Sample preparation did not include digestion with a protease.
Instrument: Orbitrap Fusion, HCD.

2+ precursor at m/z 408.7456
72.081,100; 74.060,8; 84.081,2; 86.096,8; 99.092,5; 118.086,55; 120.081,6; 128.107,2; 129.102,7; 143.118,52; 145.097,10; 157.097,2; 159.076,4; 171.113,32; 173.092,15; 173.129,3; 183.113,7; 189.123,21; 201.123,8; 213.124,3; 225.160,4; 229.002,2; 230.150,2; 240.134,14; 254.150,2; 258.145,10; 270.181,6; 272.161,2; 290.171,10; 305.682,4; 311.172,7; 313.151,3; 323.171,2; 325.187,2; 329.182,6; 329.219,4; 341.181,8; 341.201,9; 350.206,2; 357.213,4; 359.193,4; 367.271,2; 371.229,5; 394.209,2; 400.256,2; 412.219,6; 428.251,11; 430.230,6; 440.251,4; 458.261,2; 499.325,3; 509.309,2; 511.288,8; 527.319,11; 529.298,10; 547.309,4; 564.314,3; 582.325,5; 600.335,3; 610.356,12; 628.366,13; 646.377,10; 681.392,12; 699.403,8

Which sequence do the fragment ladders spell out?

For the precursor at m/z 408.7456 in charge state 2+, the neutral mass is 815.477 Da.

y series, read from the C-terminus, starting from water plus a proton (19.018):
y1 118.086: +99.068 = V
y2 189.123: +71.037 = A
y3 290.171: +101.048 = T
y ion 547.309: +257.138 = a gap that could be E + K, or R + T
y ion 646.377: +99.068 = V
Delta mass, final y ion to intact peptide (MH+): 170.11 = a gap that could be A + V, or G + L/I

b series, read from the N-terminus, starting from a proton (1.007):
b2 171.113: +170.106 = a gap that could be A + V, or G + L/I
b3 270.181: +99.068 = V
b4 371.229: +101.048 = T
b5 428.251: +57.022 = G
b6 527.319: +99.068 = V
b7 628.366: +101.047 = T
b8 699.403: +71.037 = A
Beyond the last b ion, up to the whole peptide (MH+, less water): 99.07 = V

What the steps support is (170.106 Da)VTGVTAV; they leave the rest open.

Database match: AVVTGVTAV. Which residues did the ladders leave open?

170.106 Da is AV, whose residues add up to 170.106.
Calculated mass 815.475 Da; observed 815.477 Da.

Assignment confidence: 99%
Fragment ions: imm V 72.081; imm T 74.060; y1 118.086; internal GV-28 129.102; a2 143.118; internal TA-28 145.097; internal GV 157.097; internal TG 159.076; b2 171.113; internal TA 173.092; internal VT-28 173.129; internal VT-18 183.113; y2 189.123; internal VT 201.123; internal VTG-18 240.134; internal VTG 258.145; b3 270.181; y3-18 272.161; y3 290.171; internal GVTA 329.182; internal VVTG 357.213; internal TGVT 359.193; b4 371.229; a5 400.256; b5 428.251; a6 499.325; b6-18 509.309; b6 527.319; y6-18 529.298; y6 547.309; b7-18 610.356; b7 628.366; y7 646.377; b8-18 681.392; b8 699.403